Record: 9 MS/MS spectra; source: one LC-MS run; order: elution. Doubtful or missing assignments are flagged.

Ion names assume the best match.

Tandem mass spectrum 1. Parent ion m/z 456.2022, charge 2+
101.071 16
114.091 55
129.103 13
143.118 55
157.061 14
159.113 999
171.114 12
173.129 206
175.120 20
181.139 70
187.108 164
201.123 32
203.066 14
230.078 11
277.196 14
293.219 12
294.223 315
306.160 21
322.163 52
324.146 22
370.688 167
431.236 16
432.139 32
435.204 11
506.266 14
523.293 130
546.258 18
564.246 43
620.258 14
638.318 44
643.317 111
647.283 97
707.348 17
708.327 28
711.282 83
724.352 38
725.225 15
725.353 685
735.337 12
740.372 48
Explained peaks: {"173.129": "a2", "175.120": "y1", "201.123": "b2", "306.160": "y2", "435.204": "y3", "564.246": "y4", "647.283": "y5-CH4SO", "711.282": "y5"}
Leading candidate: TVM[Oxidation]EEMR - highly likely, 90%
Share of listed intensity explained: 14% | Protein match: Cysteine--tRNA ligase, cytoplasmic (CARS1, P49589) | Taxon: Homo sapiens | Measured neutral mass: 910.390 Da | Stretches of unproven order: T1-V2

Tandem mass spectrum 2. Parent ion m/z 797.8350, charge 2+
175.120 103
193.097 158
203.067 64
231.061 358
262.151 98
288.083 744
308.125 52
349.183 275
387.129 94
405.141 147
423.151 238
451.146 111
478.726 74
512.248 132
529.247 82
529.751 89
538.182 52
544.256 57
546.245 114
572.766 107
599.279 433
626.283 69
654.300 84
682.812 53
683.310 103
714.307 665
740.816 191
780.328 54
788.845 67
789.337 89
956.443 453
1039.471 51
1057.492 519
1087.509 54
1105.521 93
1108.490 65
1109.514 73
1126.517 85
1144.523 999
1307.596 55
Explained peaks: {"175.120": "y1", "203.067": "a2", "231.061": "b2", "262.151": "y2", "288.083": "b3", "308.125": "internal-GYS", "349.183": "y3", "423.151": "a4", "451.146": "b4", "478.726": "y7^2", "512.248": "y4", "529.247": "y8^2", "529.751": "y8^2 iso1", "538.182": "b5", "572.766": "y9^2", "599.279": "y5", "654.300": "y10^2", "682.812": "y11^2", "714.307": "y6", "956.443": "y7", "1057.492": "y8", "1126.517": "y9-H2O", "1144.523": "y9", "1307.596": "y10"}
Leading candidate: DDGYSTK[GG]DSYSSR - almost certain, 99%
Share of listed intensity explained: 80% | Measured neutral mass: 1593.655 Da | Stretches of unproven order: none

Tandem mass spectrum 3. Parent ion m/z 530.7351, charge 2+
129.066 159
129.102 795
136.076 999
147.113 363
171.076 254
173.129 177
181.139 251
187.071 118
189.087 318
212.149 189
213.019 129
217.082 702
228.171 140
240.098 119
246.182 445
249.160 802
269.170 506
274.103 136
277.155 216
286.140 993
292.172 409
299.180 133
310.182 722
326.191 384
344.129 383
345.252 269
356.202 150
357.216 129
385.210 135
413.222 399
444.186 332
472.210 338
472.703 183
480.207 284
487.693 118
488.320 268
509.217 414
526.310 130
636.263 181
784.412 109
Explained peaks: {"189.087": "a2", "217.082": "b2", "344.129": "y2", "480.207": "y8^2"}
Leading candidate: TDASDVKPC[+125.0477] - highly likely, 90%
Protein match: Beta-2-glycoprotein 1 (APOH, P02749) | Taxon: Homo sapiens | Measured neutral mass: 1059.456 Da

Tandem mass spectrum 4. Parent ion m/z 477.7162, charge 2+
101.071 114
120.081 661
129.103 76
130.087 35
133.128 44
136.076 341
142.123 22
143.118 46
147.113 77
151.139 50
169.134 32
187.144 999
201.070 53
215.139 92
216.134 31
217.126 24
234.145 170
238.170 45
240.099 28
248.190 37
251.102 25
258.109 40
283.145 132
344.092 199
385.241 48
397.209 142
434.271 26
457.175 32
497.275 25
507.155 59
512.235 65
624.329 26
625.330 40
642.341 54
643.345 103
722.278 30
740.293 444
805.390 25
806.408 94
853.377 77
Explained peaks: {"129.103": "y1-H2O", "130.087": "y1-NH3", "136.076": "immonium Y", "147.113": "y1", "187.144": "a2", "215.139": "b2", "216.134": "y2-H2O", "234.145": "y2", "251.102": "internal-YS", "344.092": "internal-C[+125.0477]D", "397.209": "y3", "457.175": "internal-LC[+125.0477]D", "507.155": "internal-C[+125.0477]DY", "512.235": "y4", "722.278": "y5-H2O", "740.293": "y5", "853.377": "y6"}
Leading candidate: TLC[+125.0477]DYSK - highly likely, 90%
Protein match: Protein arginine N-methyltransferase 5 (PRMT5, O14744) | Taxon: Homo sapiens | Measured neutral mass: 953.418 Da

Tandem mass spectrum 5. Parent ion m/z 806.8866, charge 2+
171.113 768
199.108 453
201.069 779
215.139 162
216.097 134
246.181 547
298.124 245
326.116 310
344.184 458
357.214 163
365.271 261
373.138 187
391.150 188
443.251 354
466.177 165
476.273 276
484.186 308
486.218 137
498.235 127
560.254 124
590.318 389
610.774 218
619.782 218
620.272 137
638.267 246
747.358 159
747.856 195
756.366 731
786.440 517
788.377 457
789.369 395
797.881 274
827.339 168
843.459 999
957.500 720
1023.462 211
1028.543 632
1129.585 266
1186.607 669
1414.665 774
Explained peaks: {"171.113": "a2", "199.108": "b2", "216.097": "internal-NT", "246.181": "y2", "298.124": "internal-PC[+125.0477]-CO", "326.116": "internal-PC[+125.0477]", "357.214": "y3-H2O", "466.177": "b4-H2O", "476.273": "y4", "484.186": "b4", "590.318": "y5", "638.267": "b6-H2O", "747.358": "y14-H2O^2", "747.856": "y14-NH3^2", "756.366": "y14^2", "786.440": "y7", "797.881": "precursor-H2O^2", "827.339": "b8", "843.459": "y8", "957.500": "y9", "1023.462": "b10", "1028.543": "y10", "1129.585": "y11", "1186.607": "y12", "1414.665": "y13"}
Leading candidate: TPC[+125.0477]GTANGPVNTEVK - highly likely, 90%
Protein match: PHD finger protein 12 (PHF12, Q96QT6) | Taxon: Homo sapiens | Measured neutral mass: 1611.759 Da

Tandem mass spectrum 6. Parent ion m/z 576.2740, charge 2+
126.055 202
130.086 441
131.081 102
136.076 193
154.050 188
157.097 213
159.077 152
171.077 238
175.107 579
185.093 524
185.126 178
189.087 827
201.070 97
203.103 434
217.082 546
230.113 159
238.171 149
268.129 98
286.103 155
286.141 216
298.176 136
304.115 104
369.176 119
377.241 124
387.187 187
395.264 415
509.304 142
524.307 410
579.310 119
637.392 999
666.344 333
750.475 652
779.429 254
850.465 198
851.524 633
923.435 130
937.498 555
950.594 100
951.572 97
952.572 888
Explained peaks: {"130.086": "y1-NH3", "230.113": "b2"}
Leading candidate: TQEFLSAC[+125.0477]K - about even, 60%; alternatively something else - about even, 40%
Measured neutral mass: 1150.533 Da

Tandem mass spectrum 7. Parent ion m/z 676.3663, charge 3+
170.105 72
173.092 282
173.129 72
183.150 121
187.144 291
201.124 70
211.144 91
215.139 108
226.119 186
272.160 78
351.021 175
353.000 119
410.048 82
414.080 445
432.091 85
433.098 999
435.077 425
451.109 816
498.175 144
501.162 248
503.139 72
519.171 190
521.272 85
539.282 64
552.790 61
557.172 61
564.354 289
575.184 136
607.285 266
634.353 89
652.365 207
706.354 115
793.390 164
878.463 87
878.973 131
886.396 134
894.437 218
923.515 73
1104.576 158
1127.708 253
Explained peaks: {"173.092": "b2", "272.160": "b3", "552.790": "y11^2", "607.285": "y6", "706.354": "y7", "793.390": "y8", "878.463": "y18^2", "894.437": "y9", "923.515": "b10", "1104.576": "y11"}
Leading candidate: TAVPPGLSSLPLTSVGNTGMK - highly likely, 90%
Share of listed intensity explained: 19% | Measured neutral mass: 2026.077 Da | Stretches of unproven order: T1-A2, P4-L10, P11-L12, G16-K21

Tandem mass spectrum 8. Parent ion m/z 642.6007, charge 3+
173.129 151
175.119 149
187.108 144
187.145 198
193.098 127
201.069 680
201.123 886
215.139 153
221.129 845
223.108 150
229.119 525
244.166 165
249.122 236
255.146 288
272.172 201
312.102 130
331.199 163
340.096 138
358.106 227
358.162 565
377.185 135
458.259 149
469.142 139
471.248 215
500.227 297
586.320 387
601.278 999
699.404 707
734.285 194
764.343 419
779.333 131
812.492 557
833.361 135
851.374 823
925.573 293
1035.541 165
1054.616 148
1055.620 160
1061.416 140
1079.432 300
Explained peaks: {"175.119": "y1", "221.129": "a2", "249.122": "b2", "255.146": "y2-NH3", "272.172": "y2", "340.096": "internal-C[+125.0477]E-H2O", "358.106": "internal-C[+125.0477]E", "377.185": "b3", "500.227": "y3", "601.278": "y4", "734.285": "b5", "764.343": "y5", "833.361": "y6-H2O", "851.374": "y6", "1061.416": "y7-H2O", "1079.432": "y7"}
Leading candidate: TFQC[+125.0477]ELC[+125.0477]SYTC[+125.0477]PR - highly likely, 90%
Protein match: Transcriptional repressor CTCF (CTCF, P49711) | Taxon: Homo sapiens | Measured neutral mass: 1924.780 Da

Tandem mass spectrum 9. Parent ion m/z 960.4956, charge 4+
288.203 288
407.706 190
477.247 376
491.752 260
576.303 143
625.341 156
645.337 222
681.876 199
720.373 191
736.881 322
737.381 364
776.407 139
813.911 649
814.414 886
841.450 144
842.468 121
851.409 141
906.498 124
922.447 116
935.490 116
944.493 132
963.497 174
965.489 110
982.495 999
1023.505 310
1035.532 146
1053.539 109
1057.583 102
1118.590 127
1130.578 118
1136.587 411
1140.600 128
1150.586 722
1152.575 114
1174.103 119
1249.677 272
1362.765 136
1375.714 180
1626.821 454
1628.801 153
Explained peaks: {"288.203": "y2", "407.706": "y7^2", "477.247": "internal-PGPPQ", "491.752": "y9^2", "736.881": "y14^2", "737.381": "y14^2 iso1", "813.911": "y16^2", "814.414": "y7", "963.497": "y18^2", "982.495": "y9", "1023.505": "b10", "1035.532": "y10-H2O", "1053.539": "y10", "1118.590": "b11-H2O", "1136.587": "b11", "1150.586": "y11", "1249.677": "b12", "1362.765": "b13", "1375.714": "y13", "1626.821": "y16"}
Leading candidate: TLLEGPDPAELLLMGSYLGK[GG]PGPPQPAPAPEGQDLR - highly likely, 90%
Share of listed intensity explained: 73% | Protein match: Nuclear envelope pore membrane protein POM 121C (POM121C, A8CG34) | Taxon: Homo sapiens | Measured neutral mass: 3837.953 Da | Stretches of unproven order: T1-E10, M14-L18, G19-K20, P21-G22, P24-Q25, P28-A29, P30-D34, L35-R36

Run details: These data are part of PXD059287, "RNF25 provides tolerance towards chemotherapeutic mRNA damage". Sampled organism(s): Homo sapiens. Experimental condition: strain: HAP1; material: cells; dose: 5 µM; time: 4 hours; extract: diGly (ubiquitin remnant) peptide enrichment. Protein digestion was performed with trypsin. The instrument was Q Exactive Plus, and the fragmentation method was HCD.